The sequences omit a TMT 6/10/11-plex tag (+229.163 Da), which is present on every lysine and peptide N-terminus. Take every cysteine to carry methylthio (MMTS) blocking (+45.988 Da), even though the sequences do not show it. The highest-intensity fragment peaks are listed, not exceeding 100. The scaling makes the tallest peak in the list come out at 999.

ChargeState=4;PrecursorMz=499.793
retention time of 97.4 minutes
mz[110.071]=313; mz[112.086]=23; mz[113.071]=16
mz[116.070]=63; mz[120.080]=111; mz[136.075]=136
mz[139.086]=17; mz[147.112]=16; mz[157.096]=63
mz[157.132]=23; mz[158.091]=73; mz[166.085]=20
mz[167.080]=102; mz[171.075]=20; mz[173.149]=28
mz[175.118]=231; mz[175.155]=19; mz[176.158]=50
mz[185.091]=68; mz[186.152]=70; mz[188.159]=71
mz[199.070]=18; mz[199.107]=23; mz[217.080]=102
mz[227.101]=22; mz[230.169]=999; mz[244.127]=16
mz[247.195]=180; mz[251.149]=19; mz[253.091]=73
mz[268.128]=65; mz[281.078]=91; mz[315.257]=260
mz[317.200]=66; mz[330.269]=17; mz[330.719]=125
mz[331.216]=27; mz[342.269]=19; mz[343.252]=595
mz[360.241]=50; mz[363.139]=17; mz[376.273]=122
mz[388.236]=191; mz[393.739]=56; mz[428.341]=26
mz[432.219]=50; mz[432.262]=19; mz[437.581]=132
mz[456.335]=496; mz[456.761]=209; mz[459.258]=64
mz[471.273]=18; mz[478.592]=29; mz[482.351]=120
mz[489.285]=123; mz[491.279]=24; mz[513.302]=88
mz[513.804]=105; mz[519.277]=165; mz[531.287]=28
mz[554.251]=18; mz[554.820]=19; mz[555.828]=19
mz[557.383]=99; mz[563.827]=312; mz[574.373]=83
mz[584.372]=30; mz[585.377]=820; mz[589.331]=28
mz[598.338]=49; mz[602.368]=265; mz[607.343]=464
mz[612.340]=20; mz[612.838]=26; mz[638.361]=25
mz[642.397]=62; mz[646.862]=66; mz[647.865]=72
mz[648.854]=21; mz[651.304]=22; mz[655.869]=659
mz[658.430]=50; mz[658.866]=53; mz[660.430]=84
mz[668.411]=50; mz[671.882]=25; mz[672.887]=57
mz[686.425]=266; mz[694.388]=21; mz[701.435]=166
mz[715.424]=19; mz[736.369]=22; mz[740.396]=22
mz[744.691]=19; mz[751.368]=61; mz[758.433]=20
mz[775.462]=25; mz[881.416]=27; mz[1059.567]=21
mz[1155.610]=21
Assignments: 175.118 [y1] | 660.430 [y3] | 330.719 [y3++] | 775.462 [y4] | 388.236 [y4++] | 456.761 [y5++] | 513.302 [y6++] | 563.827 [y7++] | 607.343 [y8++] | 655.869 [y9++] | 437.581 [y9+++] | 343.252 [b1] | 456.335 [b2] | 585.377 [b3] | 686.425 [b4] | 158.091 [y1-NH3] | 758.433 [y4-NH3] | 554.820 [y7-H2O++] | 598.338 [y8-H2O++] | 646.862 [y9-H2O++] | 668.411 [b4-H2O] | 315.257 [a1] | 428.341 [a2] | 557.383 [a3] | 658.430 [a4] | 157.096 [int. PS-CO] | 167.080 [int. PS-H2O] | 185.091 [int. PS] | 199.107 [int. TP] | 251.149 [int. LH] | 253.091 [int. HD] | 651.304 [int. PSTLHD] | 110.071 [immonium H] | 112.086 [immonium R-NH3] | 230.169 [cleaved tag] | 513.804 [y6++ isotope]
Best match: LLETPSTLHDQKR, 99%
Molecular formula: C82[13C]8H152N22[15N]2O26
Theoretical neutral mass: 1995.1519 Da
Cleavages seen: 11 of 12

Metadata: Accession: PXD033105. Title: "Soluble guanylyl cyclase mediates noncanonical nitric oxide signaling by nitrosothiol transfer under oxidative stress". The study covers Mus musculus and Rattus norvegicus. Digestion was done with trypsin. Measured on Q Exactive HF.